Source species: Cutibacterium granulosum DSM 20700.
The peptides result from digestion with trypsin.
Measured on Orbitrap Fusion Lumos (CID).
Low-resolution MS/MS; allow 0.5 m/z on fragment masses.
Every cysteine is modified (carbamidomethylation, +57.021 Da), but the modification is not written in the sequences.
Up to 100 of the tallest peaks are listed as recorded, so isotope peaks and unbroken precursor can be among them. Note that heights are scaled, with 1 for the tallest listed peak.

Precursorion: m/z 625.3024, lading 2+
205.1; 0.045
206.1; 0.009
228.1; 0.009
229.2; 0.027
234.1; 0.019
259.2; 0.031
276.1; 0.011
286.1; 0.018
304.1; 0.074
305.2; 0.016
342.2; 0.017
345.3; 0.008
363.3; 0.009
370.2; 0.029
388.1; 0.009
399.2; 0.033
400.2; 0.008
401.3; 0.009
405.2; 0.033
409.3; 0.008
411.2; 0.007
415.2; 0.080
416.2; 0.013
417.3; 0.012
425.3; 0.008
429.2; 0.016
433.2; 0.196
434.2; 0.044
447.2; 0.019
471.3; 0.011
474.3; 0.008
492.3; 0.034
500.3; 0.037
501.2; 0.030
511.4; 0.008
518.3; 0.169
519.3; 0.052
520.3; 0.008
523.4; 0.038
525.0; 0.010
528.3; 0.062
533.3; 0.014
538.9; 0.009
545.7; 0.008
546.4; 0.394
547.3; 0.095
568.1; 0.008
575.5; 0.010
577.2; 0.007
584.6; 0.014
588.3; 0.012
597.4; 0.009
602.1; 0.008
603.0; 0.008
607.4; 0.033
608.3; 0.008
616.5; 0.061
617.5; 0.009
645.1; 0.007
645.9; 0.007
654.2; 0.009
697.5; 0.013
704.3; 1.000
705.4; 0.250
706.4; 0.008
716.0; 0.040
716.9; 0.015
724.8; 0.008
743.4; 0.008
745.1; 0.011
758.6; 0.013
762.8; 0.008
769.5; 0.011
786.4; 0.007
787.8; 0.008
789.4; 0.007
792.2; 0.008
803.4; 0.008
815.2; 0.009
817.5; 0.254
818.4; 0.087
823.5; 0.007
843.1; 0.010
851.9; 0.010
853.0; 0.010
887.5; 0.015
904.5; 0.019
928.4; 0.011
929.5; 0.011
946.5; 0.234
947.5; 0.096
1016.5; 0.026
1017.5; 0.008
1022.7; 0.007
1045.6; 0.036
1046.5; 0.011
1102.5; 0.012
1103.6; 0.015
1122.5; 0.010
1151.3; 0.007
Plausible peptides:
1. FGVEIPDEESK, 99%
Mods: none
Elemental formula: C55H84N12O21
Theoretical neutral mass: 1248.5874 Da
Explained intensity: 76%
Cleavages seen: 7 of 10
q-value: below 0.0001
Residues the ladder does not order: F1-G2, S10-K11
Matched peaks: 205.1 = b2; 405.2 = a4; 415.2 = b4-18; 416.2 = b4-18 isotope; 433.2 = b4; 434.2 = b4 isotope; 492.3 = y4; 518.3 = a5; 523.4 = y9^2+; 528.3 = b5-18; 546.4 = b5; 547.3 = b5 isotope; 607.4 = y5; 608.3 = y5 isotope; 616.5 = parent-18^2+; 704.3 = y6; 705.4 = y6 isotope; 817.5 = y7; 818.4 = y7 isotope; 946.5 = y8; 947.5 = y8 isotope; 1016.5 = b9; 1017.5 = b9 isotope; 1045.6 = y9; 1046.5 = y9 isotope